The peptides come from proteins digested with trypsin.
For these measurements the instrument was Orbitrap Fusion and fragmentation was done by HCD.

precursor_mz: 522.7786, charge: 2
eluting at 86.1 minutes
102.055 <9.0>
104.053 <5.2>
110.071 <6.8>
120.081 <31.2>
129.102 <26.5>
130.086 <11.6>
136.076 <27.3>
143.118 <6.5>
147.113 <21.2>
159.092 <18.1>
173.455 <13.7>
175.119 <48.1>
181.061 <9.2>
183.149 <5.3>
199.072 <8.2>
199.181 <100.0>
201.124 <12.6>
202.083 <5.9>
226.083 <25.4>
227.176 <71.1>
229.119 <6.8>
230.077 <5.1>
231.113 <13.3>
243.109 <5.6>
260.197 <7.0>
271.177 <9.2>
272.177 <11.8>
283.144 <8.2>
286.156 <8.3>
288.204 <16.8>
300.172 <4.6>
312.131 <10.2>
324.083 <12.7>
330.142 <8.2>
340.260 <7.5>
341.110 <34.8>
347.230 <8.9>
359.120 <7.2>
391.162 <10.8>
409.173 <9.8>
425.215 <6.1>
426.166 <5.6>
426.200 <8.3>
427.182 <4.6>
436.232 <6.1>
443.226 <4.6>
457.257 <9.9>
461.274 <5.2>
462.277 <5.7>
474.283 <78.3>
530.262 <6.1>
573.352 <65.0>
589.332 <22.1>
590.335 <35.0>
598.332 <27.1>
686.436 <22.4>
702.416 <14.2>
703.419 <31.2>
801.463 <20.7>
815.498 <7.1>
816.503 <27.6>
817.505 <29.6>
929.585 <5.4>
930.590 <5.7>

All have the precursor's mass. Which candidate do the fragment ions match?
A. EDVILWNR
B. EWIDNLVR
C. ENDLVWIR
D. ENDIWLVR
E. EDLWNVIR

The answer is C. Per candidate, the matched b and y ions number 1 for A, 1 for B, 7 for C, 5 for D and 2 for E.

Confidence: 99%
Interpreted peaks: a1 at 102.055, immonium W at 159.092, y1 at 175.119, b2-18 at 226.083, y2-17 at 271.177, y2 at 288.204, b3-18 at 341.110, b3 at 359.120, y3-17 at 457.257, y3 at 474.283, y4 at 573.352, y5 at 686.436, y6 at 801.463
Likely interfering peptide: ILLLGANSIK [z=2] - y1 at 147.113, b2 at 227.176, y2 at 260.197, b3 at 340.260, y3 at 347.230, y4 at 461.274, y6 at 589.332, y7 at 702.416, y8 at 815.498